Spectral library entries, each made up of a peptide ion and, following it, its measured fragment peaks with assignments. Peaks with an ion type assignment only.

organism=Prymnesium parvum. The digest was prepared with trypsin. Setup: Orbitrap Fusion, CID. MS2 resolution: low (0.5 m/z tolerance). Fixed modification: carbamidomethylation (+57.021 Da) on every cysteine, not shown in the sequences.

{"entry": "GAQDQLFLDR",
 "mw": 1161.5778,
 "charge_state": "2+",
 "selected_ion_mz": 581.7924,
 "mz": [175.10,257.15,290.17,372.10,403.28,482.11,483.18,500.21,508.71,517.78,550.30,572.74,595.40,596.34,613.35,663.40,760.36,791.47,856.42,873.48,906.53,988.52],
 "intensity": [11,7,45,16,73,5,6,28,13,48,100,46,7,14,48,53,35,22,5,37,53,14],
 "annotation": ["y1","b3","y2","b4","y3","b5-18","b5-17","b5","y8-18^2","y8^2","y4","precursor-18^2","b6-18","b6-17","b6","y5","b7","y6","b8-17","b8","y7","b9"]}
How sure: near certain